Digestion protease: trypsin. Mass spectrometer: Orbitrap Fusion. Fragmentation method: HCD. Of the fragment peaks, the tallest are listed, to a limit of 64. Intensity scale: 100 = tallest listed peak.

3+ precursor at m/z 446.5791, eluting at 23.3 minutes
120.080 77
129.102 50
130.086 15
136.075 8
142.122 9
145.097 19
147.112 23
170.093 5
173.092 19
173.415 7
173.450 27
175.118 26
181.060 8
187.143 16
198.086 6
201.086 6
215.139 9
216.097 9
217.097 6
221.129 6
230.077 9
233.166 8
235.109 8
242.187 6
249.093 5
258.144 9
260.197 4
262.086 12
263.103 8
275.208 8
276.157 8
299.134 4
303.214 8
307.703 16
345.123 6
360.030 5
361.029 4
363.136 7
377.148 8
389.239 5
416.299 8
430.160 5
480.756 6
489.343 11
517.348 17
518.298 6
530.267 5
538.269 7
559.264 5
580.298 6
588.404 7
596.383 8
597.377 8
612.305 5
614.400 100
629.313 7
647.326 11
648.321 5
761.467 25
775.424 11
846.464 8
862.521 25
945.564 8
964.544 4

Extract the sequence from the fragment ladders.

The neutral mass is 1336.715 Da for the 3+ precursor at m/z 446.5791.

y series, C-terminal end first, starting from the mass of water plus a proton (19.018):
y1 175.118: +156.100 = R
y2 303.214: +128.096 = K
y3 416.299: +113.085 = L/I
y4 517.348: +101.049 = T
y5 614.400: +97.052 = P
y6 761.467: +147.067 = F
y7 862.521: +101.054 = T
End of the y ladder to MH+: 475.20 = a gap of unknown composition

From these steps alone: [475.20]TFPTLKR. Any L could be I.

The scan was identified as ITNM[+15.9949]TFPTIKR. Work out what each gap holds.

475.20 = ITNM[+15.9949] (calculated 475.210)
Calculated mass 1336.717 Da; observed 1336.715 Da.

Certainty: 99%
Labelled peaks:
175.118 → y(1) +R
303.214 → y(2) +K
416.299 → y(3) +I
517.348 → y(4) +T
614.400 → y(5) +P
307.703 → y(5)++
761.467 → y(6) +F
862.521 → y(7) +T
215.139 → b(2) +IT
596.383 → y(5)-H2O
597.377 → y(5)-NH3
187.143 → a(2)
198.086 → int. TN-H2O
216.097 → int. TN
242.187 → int. IK
249.093 → int. M[+15.9949]T
262.086 → int. NM[+15.9949]
345.123 → int. TNM[+15.9949]-H2O
363.136 → int. TNM[+15.9949]
120.080 → Imm-F